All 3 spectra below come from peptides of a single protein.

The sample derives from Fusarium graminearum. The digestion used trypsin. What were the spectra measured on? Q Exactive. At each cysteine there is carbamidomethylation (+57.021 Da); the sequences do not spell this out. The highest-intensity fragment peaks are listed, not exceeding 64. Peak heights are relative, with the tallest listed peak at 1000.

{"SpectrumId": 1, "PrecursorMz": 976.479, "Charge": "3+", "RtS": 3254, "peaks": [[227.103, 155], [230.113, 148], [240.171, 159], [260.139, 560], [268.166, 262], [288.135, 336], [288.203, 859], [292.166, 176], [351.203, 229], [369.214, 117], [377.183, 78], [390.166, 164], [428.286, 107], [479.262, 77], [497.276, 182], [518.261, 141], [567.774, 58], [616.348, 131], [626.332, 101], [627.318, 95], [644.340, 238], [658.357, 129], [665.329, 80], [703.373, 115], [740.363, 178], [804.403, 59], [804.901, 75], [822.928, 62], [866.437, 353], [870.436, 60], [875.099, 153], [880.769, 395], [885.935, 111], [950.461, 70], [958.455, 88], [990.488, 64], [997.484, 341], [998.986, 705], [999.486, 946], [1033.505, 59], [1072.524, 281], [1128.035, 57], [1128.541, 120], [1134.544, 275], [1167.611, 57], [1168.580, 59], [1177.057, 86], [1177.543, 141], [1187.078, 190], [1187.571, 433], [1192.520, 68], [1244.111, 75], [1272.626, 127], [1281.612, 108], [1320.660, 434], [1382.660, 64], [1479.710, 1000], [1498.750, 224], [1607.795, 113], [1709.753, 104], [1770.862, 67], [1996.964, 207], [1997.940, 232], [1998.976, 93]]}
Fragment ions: internal-PE 227.103, internal-TQ 230.113, a2 260.139, internal-PGI 268.166, b2 288.135, y2 288.203, internal-YK 292.166, internal-PGIT 369.214, internal-TQF 377.183, internal-PEY 390.166, internal-PGITQ 497.276, internal-PEYK 518.261, y9^2+ 567.774, internal-PGITQF 644.340, y6 703.373, y12^2+ 740.363, y13^2+ 804.403, y13^2+ iso1 804.901, y7 866.437, y22^3+ 880.769, y14^2+ 885.935, y15^2+ 950.461, y16-NH3^2+ 990.488, y8 997.484, y16^2+ 998.986, y16^2+ iso1 999.486, y17^2+ 1072.524, y18-NH3^2+ 1128.035, y18-NH3^2+ iso1 1128.541, y9 1134.544, y19^2+ 1187.078, y19^2+ iso1 1187.571, y10 1281.612, y22^2+ 1320.660, y11 1382.660, y12 1479.710, y13 1607.795, y14 1770.862, y16 1996.964
Best hit: TWPGITQFPEYKPTFHMYATQDLR 99%

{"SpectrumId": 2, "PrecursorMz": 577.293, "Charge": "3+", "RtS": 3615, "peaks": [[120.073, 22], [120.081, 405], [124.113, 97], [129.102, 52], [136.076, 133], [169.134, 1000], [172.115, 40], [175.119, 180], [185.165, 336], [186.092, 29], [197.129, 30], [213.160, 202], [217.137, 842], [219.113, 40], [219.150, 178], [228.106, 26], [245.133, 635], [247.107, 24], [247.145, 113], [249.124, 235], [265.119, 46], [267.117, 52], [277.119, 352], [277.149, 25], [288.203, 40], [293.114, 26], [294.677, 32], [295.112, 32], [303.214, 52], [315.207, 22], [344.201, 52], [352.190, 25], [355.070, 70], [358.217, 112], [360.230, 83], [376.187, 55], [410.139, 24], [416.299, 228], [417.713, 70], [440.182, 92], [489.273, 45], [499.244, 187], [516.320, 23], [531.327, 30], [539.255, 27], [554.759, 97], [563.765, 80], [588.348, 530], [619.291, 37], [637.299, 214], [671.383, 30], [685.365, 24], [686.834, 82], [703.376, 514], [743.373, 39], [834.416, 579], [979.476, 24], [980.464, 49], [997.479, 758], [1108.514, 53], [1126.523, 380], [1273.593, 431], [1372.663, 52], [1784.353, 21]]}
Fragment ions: imm(F) 120.081, imm(Y) 136.076, y1 175.119, internal-LV-CO 185.165, internal-LV 213.160, a2 217.137, internal-VF-CO 219.150, b2 245.133, internal-VF 247.145, internal-FE-CO 249.124, internal-EY-CO 265.119, internal-YM-CO 267.117, internal-FE 277.119, internal-EY 293.114, y5^2+ 294.677, internal-YM 295.112, y2 303.214, internal-MLV 344.201, y6^2+ 352.190, b3 358.217, internal-LVF 360.230, internal-VFE 376.187, internal-YMD 410.139, y3 416.299, y7^2+ 417.713, internal-FEY 440.182, internal-LVFE 489.273, y8^2+ 499.244, y4 531.327, internal-VFEY 539.255, y9-H2O^2+ 554.759, y9^2+ 563.765, y5 588.348, y10^2+ 637.299, y6-H2O 685.365, y11^2+ 686.834, y6 703.376, y12^2+ 743.373, y7 834.416, y8-H2O 979.476, y8 997.479, y9-H2O 1108.514, y9 1126.523, y10 1273.593, y11 1372.663
Best hit: LMLVFEYMDGDLKR 99%

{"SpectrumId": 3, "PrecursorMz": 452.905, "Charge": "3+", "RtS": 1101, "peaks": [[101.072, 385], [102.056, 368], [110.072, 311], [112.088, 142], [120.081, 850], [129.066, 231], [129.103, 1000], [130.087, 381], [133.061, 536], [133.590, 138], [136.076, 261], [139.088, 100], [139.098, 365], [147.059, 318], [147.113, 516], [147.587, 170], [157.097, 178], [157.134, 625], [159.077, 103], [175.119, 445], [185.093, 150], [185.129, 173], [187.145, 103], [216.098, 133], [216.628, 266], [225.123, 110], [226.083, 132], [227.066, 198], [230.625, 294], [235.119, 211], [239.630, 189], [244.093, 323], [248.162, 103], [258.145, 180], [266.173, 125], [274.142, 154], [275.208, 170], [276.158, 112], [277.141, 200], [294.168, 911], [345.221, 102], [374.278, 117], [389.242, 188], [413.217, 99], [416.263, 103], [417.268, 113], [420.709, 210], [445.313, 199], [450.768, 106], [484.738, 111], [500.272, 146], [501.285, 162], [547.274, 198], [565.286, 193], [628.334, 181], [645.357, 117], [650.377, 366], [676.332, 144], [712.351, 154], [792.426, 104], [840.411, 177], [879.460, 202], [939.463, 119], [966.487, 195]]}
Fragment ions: imm(Q) 101.072, imm(E) 102.056, imm(H) 110.072, imm(R-NH3) 112.088, imm(F) 120.081, y1-H2O 129.103, y1-NH3 130.087, y1 147.113, b2^2+ 147.587, internal-PS-CO 157.097, internal-PS 185.093, b4-H2O^2+ 230.625, internal-HP 235.119, b4^2+ 239.630, y2-H2O 258.145, a2 266.173, b5-H2O^2+ 274.142, y2 276.158, b2-NH3 277.141, b2 294.168, y3 389.242, b7^2+ 420.709, b8^2+ 484.738, y4-NH3 500.272, b5-H2O 547.274, b5 565.286, y5-NH3 628.334, y5 645.357, b6 712.351, y6 792.426, b7 840.411, y7 879.460, y8 966.487
Best hit: RHPSSFQQLEK 99%

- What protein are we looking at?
  Negative regulator of the PHO system (FUG_LOCUS541842, A0A2H3HR99, Gibberella zeae).

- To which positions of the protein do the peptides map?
  RHPSSFQQLEK (5-15), LMLVFEYMDGDLKR (81-94), TWPGITQFPEYKPTFHMYATQDLR (232-255).

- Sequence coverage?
  covered=49; length=323 residues; coverage=15%